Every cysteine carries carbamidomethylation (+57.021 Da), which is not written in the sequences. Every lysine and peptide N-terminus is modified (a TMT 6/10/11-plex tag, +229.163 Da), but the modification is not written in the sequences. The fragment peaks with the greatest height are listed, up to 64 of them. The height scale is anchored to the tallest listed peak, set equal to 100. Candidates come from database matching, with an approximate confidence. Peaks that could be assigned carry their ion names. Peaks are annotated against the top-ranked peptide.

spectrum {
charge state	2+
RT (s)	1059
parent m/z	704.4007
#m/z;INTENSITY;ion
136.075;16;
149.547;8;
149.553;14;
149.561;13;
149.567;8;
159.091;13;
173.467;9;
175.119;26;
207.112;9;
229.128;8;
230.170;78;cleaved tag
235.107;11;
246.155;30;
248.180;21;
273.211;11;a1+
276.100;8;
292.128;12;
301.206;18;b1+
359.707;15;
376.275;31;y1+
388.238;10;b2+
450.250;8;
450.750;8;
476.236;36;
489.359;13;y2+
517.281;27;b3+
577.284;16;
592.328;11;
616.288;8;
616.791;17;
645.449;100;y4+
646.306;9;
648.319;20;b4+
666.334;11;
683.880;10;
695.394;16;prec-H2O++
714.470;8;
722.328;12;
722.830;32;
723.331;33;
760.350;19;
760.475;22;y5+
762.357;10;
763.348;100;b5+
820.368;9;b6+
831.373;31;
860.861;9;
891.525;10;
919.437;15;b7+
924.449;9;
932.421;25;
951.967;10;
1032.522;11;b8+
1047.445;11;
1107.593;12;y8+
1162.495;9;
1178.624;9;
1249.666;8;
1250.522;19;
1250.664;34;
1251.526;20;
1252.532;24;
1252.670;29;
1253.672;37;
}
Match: ASEMN[Deamidated]GVLK, 99%
Modifications: deamidation on N5
Chemical formula: C55[13C]8H108N12[15N]2O19S
Calculated monoisotopic mass: 1406.7845 Da
Mass error: +1.7 ppm
Share of listed intensity explained: 39%
Precursor neutral mass: 1406.787 Da

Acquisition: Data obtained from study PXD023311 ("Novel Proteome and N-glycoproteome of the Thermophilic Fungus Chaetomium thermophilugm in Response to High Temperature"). Sample: Thermochaetoides thermophila. Sample details: strain: CGMCC 3.17990; material: mycelium; medium: CCM medium; time: 3 days growth; temperature: 30, 50 and 55 °C mixed in one TMT set; fraction: 11. Digest: trypsin. The peptide ions were fragmented by HCD; the mass spectrometer was Q Exactive Plus.